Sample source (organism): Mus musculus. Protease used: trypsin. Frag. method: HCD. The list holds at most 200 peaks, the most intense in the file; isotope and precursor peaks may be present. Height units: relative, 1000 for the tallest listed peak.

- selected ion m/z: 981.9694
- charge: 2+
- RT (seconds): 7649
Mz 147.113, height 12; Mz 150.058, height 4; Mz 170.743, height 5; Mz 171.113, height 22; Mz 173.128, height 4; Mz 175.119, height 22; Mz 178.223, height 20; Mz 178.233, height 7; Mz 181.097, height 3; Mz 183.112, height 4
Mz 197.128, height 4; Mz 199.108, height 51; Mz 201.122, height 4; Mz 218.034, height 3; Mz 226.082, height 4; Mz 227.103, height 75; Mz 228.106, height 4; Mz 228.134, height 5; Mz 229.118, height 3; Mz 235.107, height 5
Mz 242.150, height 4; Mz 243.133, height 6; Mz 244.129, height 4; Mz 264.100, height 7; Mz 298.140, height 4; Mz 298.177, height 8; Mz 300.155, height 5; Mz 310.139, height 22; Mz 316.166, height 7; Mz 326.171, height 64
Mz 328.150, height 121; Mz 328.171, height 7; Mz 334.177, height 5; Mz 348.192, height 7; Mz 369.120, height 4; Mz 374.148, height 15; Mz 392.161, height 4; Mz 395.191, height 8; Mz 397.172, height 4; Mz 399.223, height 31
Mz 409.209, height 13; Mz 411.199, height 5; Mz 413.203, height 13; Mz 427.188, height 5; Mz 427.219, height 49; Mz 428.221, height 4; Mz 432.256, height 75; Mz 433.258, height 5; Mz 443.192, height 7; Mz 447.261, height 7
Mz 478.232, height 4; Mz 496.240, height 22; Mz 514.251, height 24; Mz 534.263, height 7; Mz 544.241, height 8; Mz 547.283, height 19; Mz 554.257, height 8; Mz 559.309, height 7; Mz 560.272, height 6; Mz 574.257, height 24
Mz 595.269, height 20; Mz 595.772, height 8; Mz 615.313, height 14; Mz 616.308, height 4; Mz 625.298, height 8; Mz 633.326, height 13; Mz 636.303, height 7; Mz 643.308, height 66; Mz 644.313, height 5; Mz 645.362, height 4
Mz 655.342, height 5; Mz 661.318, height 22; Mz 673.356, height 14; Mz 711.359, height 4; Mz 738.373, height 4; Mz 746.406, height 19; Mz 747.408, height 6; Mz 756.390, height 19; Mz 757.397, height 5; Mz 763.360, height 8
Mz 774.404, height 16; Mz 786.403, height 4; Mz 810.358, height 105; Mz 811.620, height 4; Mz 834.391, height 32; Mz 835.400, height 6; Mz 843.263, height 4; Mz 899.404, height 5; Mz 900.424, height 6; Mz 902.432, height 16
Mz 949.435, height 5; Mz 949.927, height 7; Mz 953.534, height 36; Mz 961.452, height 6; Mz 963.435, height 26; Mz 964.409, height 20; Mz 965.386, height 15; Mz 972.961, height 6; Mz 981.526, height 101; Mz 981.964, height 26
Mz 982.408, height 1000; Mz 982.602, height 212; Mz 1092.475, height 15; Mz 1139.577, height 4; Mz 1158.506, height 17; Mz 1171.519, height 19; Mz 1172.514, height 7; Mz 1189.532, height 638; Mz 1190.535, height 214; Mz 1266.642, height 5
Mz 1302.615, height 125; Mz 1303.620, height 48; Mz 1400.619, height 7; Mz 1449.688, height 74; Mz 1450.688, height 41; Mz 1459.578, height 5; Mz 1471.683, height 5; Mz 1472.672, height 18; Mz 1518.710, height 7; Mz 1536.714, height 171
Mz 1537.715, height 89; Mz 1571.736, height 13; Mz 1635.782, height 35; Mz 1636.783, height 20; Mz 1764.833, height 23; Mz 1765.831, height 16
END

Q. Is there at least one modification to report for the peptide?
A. Negative.

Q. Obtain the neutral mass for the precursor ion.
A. The expression (m/z − 1.00728) × 2 evaluates to 1961.924 Da.

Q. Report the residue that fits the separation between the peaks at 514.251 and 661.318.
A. It works out to 147.067, which fits phenylalanine (F) (residue mass 147.068).

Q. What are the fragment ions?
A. y1+ 175.12, y4+ 432.26, y5+ 547.28, y7+ 763.36, y8+ 834.39, y9+ 963.44, y10+ 1092.48, y11+ 1189.53, y11++ 595.27, y12+ 1302.62, y13+ 1449.69, y14+ 1536.71, y15+ 1635.78, y16+ 1764.83, b2+ 199.11, b3+ 328.15, b4+ 427.22, b5+ 514.25, b6+ 661.32, b7+ 774.40, y11-H2O+ 1171.52, y14-H2O+ 1518.71, b2-H2O+ 181.10, b3-H2O+ 310.14, b4-H2O+ 409.21, b5-H2O+ 496.24, b6-H2O+ 643.31, b7-H2O+ 756.39, a2+ 171.11, a3+ 300.16, a4+ 399.22, a6+ 633.33, a7+ 746.41, precursor-H2O++ 972.96, precursor++ 981.96, internal EV-CO 201.12, internal PE 227.10, internal EV 229.12, internal SF 235.11, internal VSF-H2O 316.17, internal PEV 326.17, internal VSF 334.18, internal SFL 348.19, internal PEVS 413.20, internal VSFL 447.26, internal PEVSF 560.27, internal PEVSFL 673.36, internal PE isotope 228.11, b4+ isotope 428.22, y4+ isotope 433.26, y11++ isotope 595.77, b6-H2O+ isotope 644.31, a7+ isotope 747.41, b7-H2O+ isotope 757.40, y8+ isotope 835.40, y11-H2O+ isotope 1172.51, y11+ isotope 1190.54, y12+ isotope 1303.62, y13+ isotope 1450.69, y14+ isotope 1537.72, y15+ isotope 1636.78, y16+ isotope 1765.83

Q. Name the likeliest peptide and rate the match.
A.
1. TPEVSFLPEEASEDTGVR (99%)

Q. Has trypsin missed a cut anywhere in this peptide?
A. There are none.

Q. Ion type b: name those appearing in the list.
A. b2, b3, b4, b5, b6 and b7.

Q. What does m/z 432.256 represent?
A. The signal at m/z 432.256 corresponds to y4+, namely the last 4 residues (TGVR), charge 1+.